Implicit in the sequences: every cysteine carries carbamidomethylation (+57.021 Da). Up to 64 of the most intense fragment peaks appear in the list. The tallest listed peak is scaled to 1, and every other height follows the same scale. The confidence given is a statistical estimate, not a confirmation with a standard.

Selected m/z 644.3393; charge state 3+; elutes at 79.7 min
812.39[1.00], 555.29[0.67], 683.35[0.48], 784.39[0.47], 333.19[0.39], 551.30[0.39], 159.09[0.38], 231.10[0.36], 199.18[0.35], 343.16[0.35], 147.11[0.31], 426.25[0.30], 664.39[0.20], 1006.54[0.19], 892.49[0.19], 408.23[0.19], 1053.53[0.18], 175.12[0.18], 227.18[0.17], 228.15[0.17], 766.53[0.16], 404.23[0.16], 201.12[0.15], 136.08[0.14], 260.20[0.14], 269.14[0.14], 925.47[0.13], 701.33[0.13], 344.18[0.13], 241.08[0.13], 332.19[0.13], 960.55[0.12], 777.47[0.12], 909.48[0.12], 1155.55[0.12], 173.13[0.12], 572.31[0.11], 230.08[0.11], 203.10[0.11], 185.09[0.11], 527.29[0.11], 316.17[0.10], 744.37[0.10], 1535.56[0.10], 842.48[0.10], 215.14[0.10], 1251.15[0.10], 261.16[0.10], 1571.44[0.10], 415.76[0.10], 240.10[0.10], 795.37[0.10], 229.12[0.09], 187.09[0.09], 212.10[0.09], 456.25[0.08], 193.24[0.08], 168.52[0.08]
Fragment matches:
147.11 → y1 +K
333.19 → y2 +W
404.23 → y3 +A
551.30 → y4 +F
664.39 → y5 +I
777.47 → y6 +L
892.49 → y7 +D
1006.54 → y8 +N
228.15 → b2 +RA
426.25 → b4 +PT
555.29 → b5 +E
683.35 → b6 +Q
812.39 → b7 +E
925.47 → b8 +I
316.17 → y2-NH3
408.23 → b4-H2O
269.14 → b5-H2O^2+
527.29 → a5
784.39 → a7
199.18 → int. LI-CO
201.12 → int. DL-CO
203.10 → int. TE-CO
227.18 → int. LI
229.12 → int. DL
230.08 → int. ND
231.10 → int. TE
261.16 → int. IF
343.16 → int. IND
159.09 → imm(W)
Candidate: RAPTEQEINDLIFAWK
Assignment confidence: 0.99
Theoretical neutral mass: 1929.9949 Da
Precursor mass error: +0.6 ppm
Share of listed intensity explained: 70%
Backbone bonds with an ion: 13 of 15
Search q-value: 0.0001
Measured neutral mass: 1929.996 Da

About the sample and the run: Enzyme used for proteolysis: trypsin. For these measurements the instrument was Q Exactive and fragmentation was done by HCD.